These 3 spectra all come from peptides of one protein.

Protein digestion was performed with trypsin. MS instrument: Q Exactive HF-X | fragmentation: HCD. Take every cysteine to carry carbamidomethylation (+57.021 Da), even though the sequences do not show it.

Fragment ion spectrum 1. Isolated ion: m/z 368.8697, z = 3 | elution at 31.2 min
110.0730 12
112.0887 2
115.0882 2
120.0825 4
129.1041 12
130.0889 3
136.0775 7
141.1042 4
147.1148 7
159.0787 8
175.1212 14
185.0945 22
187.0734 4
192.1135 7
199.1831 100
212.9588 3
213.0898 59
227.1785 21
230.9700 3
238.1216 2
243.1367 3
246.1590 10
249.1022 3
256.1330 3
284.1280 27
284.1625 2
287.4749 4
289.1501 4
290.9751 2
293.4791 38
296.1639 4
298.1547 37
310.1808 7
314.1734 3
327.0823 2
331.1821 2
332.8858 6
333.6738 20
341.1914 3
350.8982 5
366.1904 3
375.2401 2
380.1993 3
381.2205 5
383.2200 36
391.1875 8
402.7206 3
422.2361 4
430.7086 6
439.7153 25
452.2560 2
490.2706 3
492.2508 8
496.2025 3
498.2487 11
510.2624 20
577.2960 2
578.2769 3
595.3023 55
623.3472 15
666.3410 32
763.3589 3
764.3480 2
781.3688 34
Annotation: 199.1831 a2 | 213.0898 internal-PD | 595.3023 y5 | 293.4791 y8^3 | 298.1547 y5^2 | 383.2200 y3 | 781.3688 y7 | 666.3410 y6 | 284.1280 internal-PDA | 439.7153 y8^2 | 185.0945 internal-PD-CO | 227.1785 b2 | 333.6738 y6^2 | 175.1212 y1 | 110.0730 immonium H | 498.2487 y4 | 246.1590 y2 | 391.1875 y7^2 | 159.0787 internal-DA-CO | 192.1135 y3^2 | 430.7086 y8-H2O^2 | 187.0734 internal-DA | 289.1501 y5-H2O^2 | 578.2769 y5-NH3 | 366.1904 y3-NH3 | 763.3589 y7-H2O | 112.0887 immonium R-NH3 | 764.3480 y7-NH3 | 577.2960 y5-H2O
Likeliest peptide: LLPDAPDHAR - 0.99

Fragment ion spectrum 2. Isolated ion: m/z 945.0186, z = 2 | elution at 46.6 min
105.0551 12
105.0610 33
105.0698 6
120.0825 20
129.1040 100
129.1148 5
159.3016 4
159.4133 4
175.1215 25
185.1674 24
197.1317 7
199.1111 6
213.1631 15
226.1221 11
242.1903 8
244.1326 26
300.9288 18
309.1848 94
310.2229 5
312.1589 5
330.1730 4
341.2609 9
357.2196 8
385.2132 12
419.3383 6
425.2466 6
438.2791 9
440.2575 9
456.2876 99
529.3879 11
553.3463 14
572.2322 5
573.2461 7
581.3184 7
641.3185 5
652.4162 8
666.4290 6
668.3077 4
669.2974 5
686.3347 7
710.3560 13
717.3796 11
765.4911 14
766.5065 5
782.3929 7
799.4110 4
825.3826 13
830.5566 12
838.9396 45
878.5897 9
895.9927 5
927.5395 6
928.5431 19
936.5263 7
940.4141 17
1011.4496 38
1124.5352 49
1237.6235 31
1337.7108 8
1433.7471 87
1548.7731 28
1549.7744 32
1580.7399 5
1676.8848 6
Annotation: 456.2876 b4 | 1433.7471 y13 | 1124.5352 y10 | 838.9396 y15^2 | 1011.4496 y9 | 1549.7744 y14+i | 1237.6235 y11 | 1548.7731 y14 | 244.1326 internal-KD | 175.1215 y1 | 185.1674 a2 | 940.4141 y8 | 213.1631 b2 | 553.3463 b5 | 765.4911 b7 | 825.3826 y7 | 710.3560 y6 | 717.3796 y13^2 | 440.2575 internal-KDPV | 878.5897 b8 | 341.2609 b3 | 438.2791 b4-H2O | 652.4162 b6 | 357.2196 internal-IKD | 242.1903 internal-IK | 197.1317 internal-PV | 425.2466 internal-DPVI | 1676.8848 y15 | 312.1589 internal-DPV | 129.1148 immonium R
Likeliest peptide: VIKDPVILADDEATYAR - 0.99

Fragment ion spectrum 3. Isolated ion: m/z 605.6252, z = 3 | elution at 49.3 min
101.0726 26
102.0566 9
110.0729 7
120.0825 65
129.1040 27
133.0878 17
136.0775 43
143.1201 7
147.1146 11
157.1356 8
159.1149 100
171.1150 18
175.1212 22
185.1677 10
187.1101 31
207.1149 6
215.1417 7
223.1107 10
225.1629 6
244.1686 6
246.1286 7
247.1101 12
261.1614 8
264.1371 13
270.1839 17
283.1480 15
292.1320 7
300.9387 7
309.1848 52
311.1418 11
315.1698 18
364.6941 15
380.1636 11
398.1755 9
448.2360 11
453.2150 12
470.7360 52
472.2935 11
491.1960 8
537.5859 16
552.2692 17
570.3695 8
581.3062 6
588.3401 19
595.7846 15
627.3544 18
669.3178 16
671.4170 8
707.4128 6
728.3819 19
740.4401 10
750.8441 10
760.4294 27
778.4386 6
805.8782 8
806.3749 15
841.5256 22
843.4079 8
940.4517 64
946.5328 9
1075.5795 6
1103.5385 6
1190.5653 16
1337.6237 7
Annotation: 159.1149 a2 | 120.0825 immonium F | 470.7360 y7^2 | 136.0775 immonium Y | 187.1101 b2 | 101.0726 immonium Q | 175.1212 y1 | 728.3819 y5 | 315.1698 b3 | 552.2692 y8^2 | 1190.5653 y9 | 669.3178 y10^2 | 364.6941 y5^2 | 595.7846 y9^2 | 283.1480 internal-YF-CO | 806.3749 y12-NH3^2 | 264.1371 internal-QY-CO | 453.2150 y3 | 311.1418 internal-YF | 380.1636 internal-YFS-H2O | 750.8441 y11^2 | 398.1755 internal-YFS | 805.8782 y12-H2O^2 | 843.4079 y6 | 292.1320 internal-QY | 1337.6237 y10 | 1103.5385 y8 | 581.3062 y4
Likeliest peptide: SVQYFSYPDFKYDR - 0.99

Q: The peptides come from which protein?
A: 3-keto-disaccharide hydrolase domain-containing protein (RAK27_09725, A0AAW9JTQ1, Carnobacterium maltaromaticum).

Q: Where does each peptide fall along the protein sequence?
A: VIKDPVILADDEATYAR (31-47), LLPDAPDHAR (66-75), SVQYFSYPDFKYDR (112-125).

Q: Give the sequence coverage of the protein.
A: 41 of 204 residues; coverage 20%.